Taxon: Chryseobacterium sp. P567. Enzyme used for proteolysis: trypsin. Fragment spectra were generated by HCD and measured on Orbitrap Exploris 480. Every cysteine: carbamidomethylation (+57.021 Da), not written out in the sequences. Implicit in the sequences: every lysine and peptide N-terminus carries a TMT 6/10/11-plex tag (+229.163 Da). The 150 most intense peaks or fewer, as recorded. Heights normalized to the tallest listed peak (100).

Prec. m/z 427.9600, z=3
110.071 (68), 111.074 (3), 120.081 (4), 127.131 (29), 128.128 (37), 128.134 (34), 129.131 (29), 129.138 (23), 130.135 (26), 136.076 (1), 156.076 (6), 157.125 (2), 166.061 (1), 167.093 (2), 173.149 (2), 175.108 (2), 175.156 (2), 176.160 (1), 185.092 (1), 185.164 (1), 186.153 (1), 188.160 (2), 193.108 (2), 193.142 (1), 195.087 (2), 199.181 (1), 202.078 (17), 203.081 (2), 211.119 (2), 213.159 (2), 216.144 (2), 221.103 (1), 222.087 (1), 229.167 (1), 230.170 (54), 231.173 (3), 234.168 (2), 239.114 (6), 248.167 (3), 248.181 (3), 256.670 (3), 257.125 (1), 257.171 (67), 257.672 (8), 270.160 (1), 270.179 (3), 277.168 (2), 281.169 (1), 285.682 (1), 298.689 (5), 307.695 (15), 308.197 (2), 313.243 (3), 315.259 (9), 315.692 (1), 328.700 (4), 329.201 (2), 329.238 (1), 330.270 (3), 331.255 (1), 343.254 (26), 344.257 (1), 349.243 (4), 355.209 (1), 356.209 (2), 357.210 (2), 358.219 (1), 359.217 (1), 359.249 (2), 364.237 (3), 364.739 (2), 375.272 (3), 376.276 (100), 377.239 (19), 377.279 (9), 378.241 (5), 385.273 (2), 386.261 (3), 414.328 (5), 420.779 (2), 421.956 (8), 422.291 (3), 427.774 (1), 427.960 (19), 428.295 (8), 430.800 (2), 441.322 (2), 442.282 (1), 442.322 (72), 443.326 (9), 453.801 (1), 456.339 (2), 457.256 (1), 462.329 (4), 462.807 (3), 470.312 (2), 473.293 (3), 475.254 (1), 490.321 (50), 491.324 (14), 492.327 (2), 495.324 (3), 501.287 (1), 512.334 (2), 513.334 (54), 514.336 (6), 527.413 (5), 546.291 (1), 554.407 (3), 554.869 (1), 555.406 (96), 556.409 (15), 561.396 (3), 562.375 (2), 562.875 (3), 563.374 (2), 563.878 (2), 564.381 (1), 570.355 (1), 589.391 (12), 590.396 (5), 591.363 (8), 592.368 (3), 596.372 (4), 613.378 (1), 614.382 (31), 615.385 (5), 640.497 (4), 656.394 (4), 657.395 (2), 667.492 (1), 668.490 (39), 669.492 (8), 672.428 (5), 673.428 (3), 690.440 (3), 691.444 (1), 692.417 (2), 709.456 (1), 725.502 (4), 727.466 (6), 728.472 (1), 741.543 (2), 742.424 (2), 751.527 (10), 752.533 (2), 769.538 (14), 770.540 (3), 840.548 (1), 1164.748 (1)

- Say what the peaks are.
  y1 +K at 376.276; y2 +H at 513.334; y2++ at 257.171; y3 +T at 614.382; y3++ at 307.695; y4 +L at 727.466; y4++ at 364.237; y5 +L at 840.548; y5++ at 420.779; y6++ +V at 470.312; b1 +I at 343.254; b2 +V at 442.322; b3 +L at 555.406; b4 +L at 668.490; b5 +T at 769.538; b6++ +H at 453.801; y1-NH3 at 359.249; y2-H2O at 495.324; y3-H2O at 596.372; y3-H2O++ at 298.689; y4-H2O at 709.456; b5-H2O at 751.527; a1 at 315.259; a2 at 414.328; a3 at 527.413; a4 at 640.497; a5 at 741.543; precursor-H2O+++ at 421.956; precursor+++ at 427.960; int VL-CO at 185.164; int TH-CO at 211.119; int VL at 213.159; int TH-H2O at 221.103; int TH at 239.114; immonium H at 110.071; intact tag at 230.170; tag reporter at 127.131; tag reporter at 128.128; tag reporter at 128.134; tag reporter at 129.131; tag reporter at 129.138; tag reporter at 130.135; immonium H isotope at 111.074; intact tag isotope at 231.173; y2++ isotope at 257.672; y3++ isotope at 308.197; b1 isotope at 344.257; y4++ isotope at 364.739; y1 isotope at 377.279; precursor-H2O+++ isotope at 422.291; precursor+++ isotope at 428.295; b2 isotope at 443.326; y2 isotope at 514.336; b3 isotope at 556.409; y3 isotope at 615.385; b4 isotope at 669.492; y4 isotope at 728.472; b5-H2O isotope at 752.533; b5 isotope at 770.540

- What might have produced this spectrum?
  IVLLTHK
Estimated probability: 99%